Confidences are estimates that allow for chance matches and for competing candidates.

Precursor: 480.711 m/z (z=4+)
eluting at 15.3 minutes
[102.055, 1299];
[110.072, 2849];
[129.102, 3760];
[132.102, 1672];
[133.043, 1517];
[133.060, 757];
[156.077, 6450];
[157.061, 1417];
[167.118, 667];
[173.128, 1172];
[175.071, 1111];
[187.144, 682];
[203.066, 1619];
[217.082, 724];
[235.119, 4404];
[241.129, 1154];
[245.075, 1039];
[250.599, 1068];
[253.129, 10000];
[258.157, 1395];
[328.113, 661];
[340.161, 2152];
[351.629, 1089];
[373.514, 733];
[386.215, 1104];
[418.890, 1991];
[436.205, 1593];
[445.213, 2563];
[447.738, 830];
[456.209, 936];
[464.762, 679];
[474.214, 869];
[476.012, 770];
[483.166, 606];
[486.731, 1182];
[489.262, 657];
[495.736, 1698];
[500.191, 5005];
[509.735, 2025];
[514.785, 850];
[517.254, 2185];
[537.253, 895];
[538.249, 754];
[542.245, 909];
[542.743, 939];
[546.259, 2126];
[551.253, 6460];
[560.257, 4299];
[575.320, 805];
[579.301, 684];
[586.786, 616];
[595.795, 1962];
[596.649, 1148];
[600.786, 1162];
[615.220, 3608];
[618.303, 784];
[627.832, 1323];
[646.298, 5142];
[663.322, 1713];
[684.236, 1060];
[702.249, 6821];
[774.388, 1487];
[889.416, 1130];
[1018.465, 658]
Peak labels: 156.077 is y1 +H | 253.129 is y2 +P | 340.161 is y3 +S | 500.191 is y4 +C[Carbamidomethyl] | 250.599 is y4^2 | 615.220 is y5 +D | 702.249 is y6 +S | 351.629 is y6^2 | 258.157 is b2 +TR | 386.215 is b3 +Q | 517.254 is b4 +M | 646.298 is b5 +E | 774.388 is b6 +K | 889.416 is b7 +D | 445.213 is b7^2 | 1018.465 is b8 +E | 509.735 is b8^2 | 560.257 is b9^2 +T | 474.214 is b12^3 +VSD | 235.119 is y2-H2O | 684.236 is y6-H2O | 241.129 is b2-NH3 | 436.205 is b7-H2O^2 | 551.253 is b9-H2O^2 | 600.786 is b10-H2O^2 | 489.262 is a4 | 618.303 is a5 | 175.071 is internal-SD-CO | 203.066 is internal-SD | 217.082 is internal-DE-CO | 245.075 is internal-DE | 102.055 is Imm-E | 110.072 is Imm-H | 133.043 is Imm-C(cam)
Leading candidate: TRQMEKDETVSDC[Carbamidomethyl]SPH 99%
Modifications: carbamidomethylation on C13
Chemical formula: C75H122N24O31S2
Explained intensity: 71%
Bond coverage: 14 of 15
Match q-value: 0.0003
From protein: F-actin-capping protein subunit beta (CAPZB, P47756)
Location: 194-209
Taxon: Homo sapiens

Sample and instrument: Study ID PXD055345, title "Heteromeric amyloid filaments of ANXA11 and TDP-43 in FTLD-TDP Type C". Species sampled: Homo sapiens. Sample details: material: prefrontal cortex, sarkosyl-insoluble filament extract; clinical group: FTLD-TDP type C; extract: sarkosyl-insoluble, chymotrypsin digest; fraction: 1. The proteins were cleaved with chymotrypsin. Acquired on Q Exactive Plus with HCD.